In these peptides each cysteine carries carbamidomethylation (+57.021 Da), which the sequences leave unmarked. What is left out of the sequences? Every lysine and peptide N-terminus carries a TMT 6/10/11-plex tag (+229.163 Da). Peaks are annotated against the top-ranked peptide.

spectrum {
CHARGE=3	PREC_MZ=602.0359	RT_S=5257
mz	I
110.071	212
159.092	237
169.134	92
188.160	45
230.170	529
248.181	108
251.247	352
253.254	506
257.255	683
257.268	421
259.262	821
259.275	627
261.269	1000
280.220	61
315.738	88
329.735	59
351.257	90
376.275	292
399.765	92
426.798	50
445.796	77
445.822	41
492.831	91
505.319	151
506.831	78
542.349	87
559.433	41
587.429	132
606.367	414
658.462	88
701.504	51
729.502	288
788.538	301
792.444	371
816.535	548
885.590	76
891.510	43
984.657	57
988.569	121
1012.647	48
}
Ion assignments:
- y1 +K, 376.275
- y2 +E, 505.319
- y3 +T, 606.367
- y4 +W, 792.444
- y5 +V, 891.510
- y6 +P, 988.569
- b1 +K, 587.429
- b2 +A, 658.462
- b2^2, 329.735
- b3 +A, 729.502
- b4 +S, 816.535
- b6 +PV, 1012.647
- b6^2, 506.831
- b4-H2O^2, 399.765
- a1, 559.433
- a3, 701.504
- a4, 788.538
- a6, 984.657
- immonium W, 159.092
- cleaved tag, 230.170
Best candidate: KAASPVWTEK
ID confidence: 99%
Other possibilities: none
Mods: only the fixed ones | Elemental formula: C75[13C]12H141N16[15N]3O21 | Monoisotopic mass: 1803.0863 Da | Error: -0.2 ppm | Share of listed intensity explained: 42% | Bonds covered: 9 of 9 | Taxon: Mytilus galloprovincialis | Precursor neutral mass: 1803.086 Da | Order taken from the database: none

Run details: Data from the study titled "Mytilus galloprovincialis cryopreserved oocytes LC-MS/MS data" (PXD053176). Sample origin: Mytilus galloprovincialis. Sample details: material: oocytes; multiplexed conditions: seawater control, DMSO 1.5 M, ethylene glycol 1.5 M, each cryoprotectant with flash freezing or monitored slow freezing; fraction: 7. Enzyme used for proteolysis: trypsin. Note that the instrument was LTQ Orbitrap Elite.